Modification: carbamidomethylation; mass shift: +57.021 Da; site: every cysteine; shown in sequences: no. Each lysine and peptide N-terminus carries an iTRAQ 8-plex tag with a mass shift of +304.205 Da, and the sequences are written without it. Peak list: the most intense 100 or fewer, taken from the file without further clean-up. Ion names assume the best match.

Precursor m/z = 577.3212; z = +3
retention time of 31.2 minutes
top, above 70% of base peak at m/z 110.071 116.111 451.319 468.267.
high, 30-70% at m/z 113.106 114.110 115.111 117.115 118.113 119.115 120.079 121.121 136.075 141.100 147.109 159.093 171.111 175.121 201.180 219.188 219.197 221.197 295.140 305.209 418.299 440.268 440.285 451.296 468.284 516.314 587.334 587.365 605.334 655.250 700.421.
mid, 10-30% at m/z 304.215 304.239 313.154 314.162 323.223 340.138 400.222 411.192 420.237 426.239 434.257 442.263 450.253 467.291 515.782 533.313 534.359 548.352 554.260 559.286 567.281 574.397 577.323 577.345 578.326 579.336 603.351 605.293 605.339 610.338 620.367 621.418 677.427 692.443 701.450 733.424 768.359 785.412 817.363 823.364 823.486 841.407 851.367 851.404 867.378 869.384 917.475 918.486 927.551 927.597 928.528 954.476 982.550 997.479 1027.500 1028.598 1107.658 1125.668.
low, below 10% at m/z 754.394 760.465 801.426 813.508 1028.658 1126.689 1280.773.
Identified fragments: 175.121: y(1)+ | 516.314: y(4)+ | 587.365: y(5)+ | 700.421: y(6)+ | 813.508: y(7)+ | 927.551: y(8)+ | 1028.598: y(9)+ | 1125.668: y(10)+ | 468.284: b(1)+ | 605.334: b(2)+ | 917.475: b(5)+ | 515.782: b(6)++ | 400.222: y(3)-NH3+ | 1107.658: y(10)-H2O+ | 587.334: b(2)-H2O+ | 785.412: b(4)-H2O+ | 450.253: b(5)-H2O++ | 440.285: a(1)+ | 295.140: int. PTN-H2O | 313.154: int. PTN | 426.239: int. PTNL | 442.263: int. TNLL | 110.071: imm H | 136.075: imm Y | 305.209: intact tag | 113.106: tag reporter | 114.110: tag reporter | 115.111: tag reporter | 116.111: tag reporter | 117.115: tag reporter | 118.113: tag reporter | 119.115: tag reporter | 121.121: tag reporter | 918.486: b(5)+ isotope | 1126.689: y(10)+ isotope
Match: YHPTNLLAVIER
ID confidence: 0.99
Other contenders: none in contention
Modified residues: only the fixed ones | Calculated mass: 1728.9830 Da | Error: -23.8 ppm | Explained intensity: 47% | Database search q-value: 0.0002 | Observed mass: 1728.942 Da

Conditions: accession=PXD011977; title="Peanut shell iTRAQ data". Derived from Arachis hypogaea. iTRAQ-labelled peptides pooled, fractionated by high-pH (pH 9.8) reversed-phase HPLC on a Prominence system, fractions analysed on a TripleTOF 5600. Sample conditions: run type: fraction series; material: shell; extract: high-pH reversed-phase peptide fraction; itraq channels: mixed treatment conditions. Enzymatic digestion was performed using trypsin. The mass spectrometer used for acquisition was TripleTOF 5600.